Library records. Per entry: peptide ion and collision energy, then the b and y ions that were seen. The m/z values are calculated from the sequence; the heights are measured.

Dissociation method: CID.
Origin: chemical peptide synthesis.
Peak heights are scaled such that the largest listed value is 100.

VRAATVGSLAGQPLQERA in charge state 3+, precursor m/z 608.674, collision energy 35
246.156(2)[y2] 357.201(32)[y6++] 371.714(1)[b8++] 375.199(7)[y3] 398.251(2)[b4] 421.230(3)[y7++]
428.256(9)[b9++] 449.741(10)[y8++] 463.775(23)[b10++] 485.259(12)[y9++] 492.285(6)[b11++] 499.299(2)[b5]
503.257(11)[y4] 541.801(9)[y10++] 556.315(57)[b12++] 585.317(4)[y11++] 598.367(5)[b6] 616.341(4)[y5]
655.389(3)[b7] 661.383(8)[b14++] 663.362(1)[y13++] 713.394(100)[y6] 725.412(13)[b15++] 742.421(5)[b8]
749.405(2)[y15++] 789.934(5)[b16++] 841.453(7)[y7] 855.505(16)[b9] 867.984(3)[b17++] 898.474(28)[y8]
926.542(11)[b10] 969.511(11)[y9] 983.563(3)[b11] 1111.622(11)[b12]

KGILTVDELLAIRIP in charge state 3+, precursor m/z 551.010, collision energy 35
229.155(3)[y2] 285.192(1)[y5++] 341.734(6)[y6++] 385.256(10)[y3] 428.742(2)[b8++] 462.797(2)[y8++]
485.284(12)[b9++] 498.340(33)[y4] 513.340(5)[b5] 520.311(2)[y9++] 541.826(34)[b10++] 569.377(39)[y5]
577.345(17)[b11++] 633.887(10)[b12++] 682.461(6)[y6] 711.938(31)[b13++] 768.480(100)[b14++] 856.477(4)[b8]
969.562(11)[b9]

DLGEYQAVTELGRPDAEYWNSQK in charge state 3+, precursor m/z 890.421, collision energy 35
286.140(2)[b3] 415.182(8)[b4] 578.246(7)[b5] 619.278(12)[y10++] 662.326(4)[y5] 697.328(30)[y11++]
706.304(7)[b6] 716.857(27)[b13++] 725.839(42)[y12++] 777.341(7)[b7] 782.381(24)[y13++] 825.389(5)[y6]
846.902(21)[y14++] 858.415(8)[b16++] 876.410(11)[b8] 897.426(10)[y15++] 922.937(4)[b17++] 946.961(33)[y16++]
954.432(2)[y7] 977.457(4)[b9] 982.479(52)[y17++] 1004.468(4)[b18++] 1025.469(5)[y8] 1046.508(45)[y18++]
1097.508(1)[b19++] 1106.500(4)[b10] 1128.040(93)[y19++] 1140.496(1)[y9] 1154.529(2)[b20++] 1192.561(14)[y20++]
1219.584(8)[b11] 1221.072(100)[y21++] 1237.548(33)[y10] 1262.075(2)[b22++] 1276.606(6)[b12] 1277.614(4)[y22++]
1432.707(4)[b13]

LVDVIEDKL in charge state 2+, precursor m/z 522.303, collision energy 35
213.160(22)[b2] 260.197(4)[y2] 328.187(15)[b3] 375.224(9)[y3] 416.227(3)[y7++] 427.255(23)[b4]
456.755(37)[b8++] 465.761(12)[y8++] 504.266(54)[y4] 540.339(17)[b5] 617.350(38)[y5] 669.382(10)[b6]
716.419(26)[y6] 784.409(13)[b7] 831.446(100)[y7] 912.504(40)[b8] 930.514(5)[y8]

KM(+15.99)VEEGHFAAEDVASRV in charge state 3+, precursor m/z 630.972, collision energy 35
252.628(1)[b4++] 274.187(4)[y2] 276.138(4)[b2] 317.149(1)[b5++] 361.219(13)[y3] 388.201(5)[y7++]
414.189(57)[b7++] 423.719(3)[y8++] 432.257(33)[y4] 459.238(3)[y9++] 487.724(56)[b8++] 504.249(4)[b4]
523.242(68)[b9++] 531.325(53)[y5] 532.772(29)[y10++] 558.761(65)[b10++] 601.302(10)[y11++] 623.282(28)[b11++]
646.352(42)[y6] 680.796(49)[b12++] 690.313(6)[b6] 694.334(6)[y13++] 730.330(25)[b13++] 758.855(15)[y14++]
765.848(18)[b14++] 775.394(56)[y7] 808.389(24)[y15++] 809.364(13)[b15++] 827.372(22)[b7] 846.432(68)[y8]
881.907(100)[y16++] 887.415(18)[b16++] 917.469(66)[y9] 1045.477(5)[b9] 1064.537(27)[y10]

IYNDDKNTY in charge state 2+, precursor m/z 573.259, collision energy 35
182.081(13)[y1] 277.155(35)[b2] 283.129(7)[y2] 391.198(8)[b3] 397.172(1)[y3] 435.185(2)[y7++]
482.722(24)[b8++] 506.225(9)[b4] 516.717(9)[y8++] 525.267(5)[y4] 621.251(7)[b5] 640.294(11)[y5]
749.346(4)[b6] 755.321(18)[y6] 863.389(11)[b7] 869.364(100)[y7] 964.437(46)[b8] 1032.427(10)[y8]

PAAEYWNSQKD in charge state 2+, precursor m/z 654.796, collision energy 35
240.134(30)[b3] 262.140(19)[y2] 296.140(3)[y5++] 369.177(42)[b4] 389.180(10)[y6++] 390.198(10)[y3]
470.712(8)[y7++] 477.230(30)[y4] 532.240(54)[b5] 535.233(11)[y8++] 570.751(28)[y9++] 588.278(22)[b10++]
591.273(70)[y5] 606.270(35)[y10++] 718.320(56)[b6] 777.353(79)[y6] 832.362(30)[b7] 919.394(32)[b8]
940.416(100)[y7] 1047.453(43)[b9] 1069.458(42)[y8] 1140.496(76)[y9] 1175.548(1)[b10] 1211.533(20)[y10]

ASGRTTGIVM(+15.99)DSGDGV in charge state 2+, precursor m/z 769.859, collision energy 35
290.135(2)[y3] 347.156(2)[y4] 372.199(4)[b4] 422.238(3)[b9++] 434.188(10)[y5] 473.247(8)[b5]
495.755(2)[b10++] 549.215(14)[y6] 553.269(5)[b11++] 574.294(17)[b6] 596.785(9)[b12++] 625.296(4)[b13++]
631.316(7)[b7] 662.314(2)[y13++] 682.809(63)[b14++] 690.825(17)[y14++] 696.250(53)[y7] 711.320(20)[b15++]
734.341(8)[y15++] 744.400(100)[b8] 795.319(55)[y8] 843.468(88)[b9] 908.403(5)[y9] 965.424(13)[y10]
990.504(47)[b10] 1066.472(6)[y11] 1105.531(27)[b11] 1167.520(4)[y12] 1192.563(17)[b12] 1249.584(6)[b13]

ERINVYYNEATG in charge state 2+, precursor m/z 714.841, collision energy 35
286.151(2)[b2] 377.167(2)[y4] 399.235(1)[b3] 469.740(2)[b7++] 491.210(8)[y5] 513.278(2)[b4]
526.762(3)[b8++] 591.283(11)[b9++] 612.346(36)[b5] 626.801(45)[b10++] 650.320(6)[y11++] 654.273(12)[y6]
677.325(100)[b11++] 775.410(18)[b6] 817.336(22)[y7] 916.405(3)[y8] 938.473(24)[b7] 1030.448(3)[y9]
1052.516(6)[b8] 1143.532(6)[y10] 1181.559(11)[b9] 1252.596(27)[b10] 1299.633(1)[y11]

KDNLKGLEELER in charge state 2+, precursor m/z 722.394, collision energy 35
244.129(4)[b2] 304.162(2)[y2] 358.172(2)[b3] 417.246(8)[y3] 471.256(7)[b4] 487.269(5)[y8++]
514.275(2)[b9++] 543.811(3)[y9++] 546.288(10)[y4] 599.351(29)[b5] 600.833(24)[y10++] 635.338(2)[b11++]
656.373(2)[b6] 658.346(46)[y11++] 675.331(12)[y5] 769.457(3)[b7] 788.415(8)[y6] 845.436(100)[y7]
898.499(7)[b8] 973.531(35)[y8] 1027.542(8)[b9] 1086.615(7)[y9] 1140.626(2)[b10] 1200.658(7)[y10]
1269.668(8)[b11] 1315.685(4)[y11]

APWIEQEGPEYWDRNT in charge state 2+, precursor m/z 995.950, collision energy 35
355.176(7)[b3] 390.210(9)[y3] 468.261(7)[b4] 505.237(10)[y4] 569.252(2)[y9++] 597.303(10)[b5]
691.316(27)[y5] 697.802(2)[y11++] 725.362(9)[b6] 762.323(2)[y12++] 854.404(57)[b7] 879.400(10)[b14++]
911.426(25)[b8] 936.421(23)[b15++] 960.432(16)[y15++] 1080.474(38)[y8] 1137.521(100)[b10] 1266.539(30)[y10]
1300.584(11)[b11] 1394.597(24)[y11] 1486.664(7)[b12] 1523.640(33)[y12] 1601.691(8)[b13] 1636.724(15)[y13]
1822.803(4)[y14]

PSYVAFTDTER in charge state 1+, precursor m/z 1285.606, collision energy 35
405.209(100)[y3] 447.224(11)[b4] 518.261(20)[b5] 520.236(14)[y4] 621.284(12)[y5] 665.329(31)[b6]
766.377(10)[b7] 768.352(17)[y6] 839.389(25)[y7] 881.404(38)[b8] 938.458(19)[y8] 982.452(12)[b9]
1101.521(33)[y9] 1111.494(35)[b10] 1188.553(21)[y10]

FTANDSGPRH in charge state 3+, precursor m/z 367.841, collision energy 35
156.077(2)[y1] 205.119(1)[y3++] 249.123(15)[b2] 277.146(23)[y5++] 391.681(5)[y7++] 409.231(3)[y3]
427.199(100)[y8++] 466.252(5)[y4] 473.723(1)[b9++] 477.723(34)[y9++] 549.230(4)[b5] 553.284(2)[y5]

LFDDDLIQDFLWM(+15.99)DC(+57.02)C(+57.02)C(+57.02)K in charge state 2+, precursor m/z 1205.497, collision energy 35
467.174(3)[y3] 491.214(3)[b4] 606.241(5)[b5] 627.205(11)[y4] 719.325(11)[b6] 742.232(20)[y5]
832.409(14)[b7] 846.338(1)[y12++] 889.267(44)[y6] 960.467(9)[b8] 1017.907(1)[y15++] 1075.494(100)[b9]
1188.430(37)[y8] 1222.563(7)[b10] 1335.647(44)[b11] 1450.526(32)[y10] 1521.726(11)[b12] 1578.584(48)[y11]
1668.761(6)[b13] 1691.668(15)[y12] 1783.788(4)[b14] 1804.753(5)[y13] 1919.779(2)[y14]